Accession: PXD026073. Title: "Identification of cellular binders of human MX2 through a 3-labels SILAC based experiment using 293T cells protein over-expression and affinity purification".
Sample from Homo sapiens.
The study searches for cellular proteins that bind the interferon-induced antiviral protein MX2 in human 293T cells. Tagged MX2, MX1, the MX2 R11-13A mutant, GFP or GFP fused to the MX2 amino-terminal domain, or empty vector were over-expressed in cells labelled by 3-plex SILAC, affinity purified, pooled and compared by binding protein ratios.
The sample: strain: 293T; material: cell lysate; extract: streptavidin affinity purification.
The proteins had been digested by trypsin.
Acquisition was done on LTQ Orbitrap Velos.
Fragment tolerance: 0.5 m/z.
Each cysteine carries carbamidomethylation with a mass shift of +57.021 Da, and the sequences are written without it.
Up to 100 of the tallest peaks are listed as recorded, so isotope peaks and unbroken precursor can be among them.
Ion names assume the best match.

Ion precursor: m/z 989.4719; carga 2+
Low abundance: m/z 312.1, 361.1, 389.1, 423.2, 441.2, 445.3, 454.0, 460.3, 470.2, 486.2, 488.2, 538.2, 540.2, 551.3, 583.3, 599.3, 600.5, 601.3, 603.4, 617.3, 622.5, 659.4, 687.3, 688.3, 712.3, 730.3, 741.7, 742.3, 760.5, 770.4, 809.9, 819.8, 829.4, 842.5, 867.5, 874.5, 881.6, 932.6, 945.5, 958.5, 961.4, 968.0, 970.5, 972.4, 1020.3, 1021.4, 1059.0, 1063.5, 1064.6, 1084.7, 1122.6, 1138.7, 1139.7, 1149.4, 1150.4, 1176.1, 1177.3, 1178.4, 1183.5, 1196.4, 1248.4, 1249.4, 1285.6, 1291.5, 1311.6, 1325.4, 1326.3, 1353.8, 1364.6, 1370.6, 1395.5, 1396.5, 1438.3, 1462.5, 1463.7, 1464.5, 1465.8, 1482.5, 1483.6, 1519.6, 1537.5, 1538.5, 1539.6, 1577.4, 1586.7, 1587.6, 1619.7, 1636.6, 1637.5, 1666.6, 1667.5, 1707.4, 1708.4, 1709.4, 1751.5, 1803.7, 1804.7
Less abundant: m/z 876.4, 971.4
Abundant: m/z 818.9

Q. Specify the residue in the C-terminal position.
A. It is arginine (R).

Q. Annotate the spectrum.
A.
  441.2 y3+
  687.3 y5+
  1020.3 y8+
  1149.4 y9+
  1248.4 y10+
  1395.5 y11+
  770.4 y13++
  818.9 y14++
  876.4 y15++
  730.3 b7+
  829.4 b8+
  958.5 b9+
  809.9 y14-H2O++
  867.5 y15-H2O++
  688.3 y5+ M+1
  1021.4 y8+ M+1
  1150.4 y9+ M+1
  1249.4 y10+ M+1
  1396.5 y11+ M+1

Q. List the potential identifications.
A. LLDPGSFVESDMFVEHR
Match confidence: 0.99
Other candidates: none

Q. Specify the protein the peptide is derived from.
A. Propionyl-CoA carboxylase beta chain, mitochondrial (PCCB, P05166), residues 73 to 89.

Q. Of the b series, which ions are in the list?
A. b7, b8 and b9.

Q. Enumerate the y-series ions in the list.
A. y3, y5, y8, y9, y10, y11, y13, y14 and y15.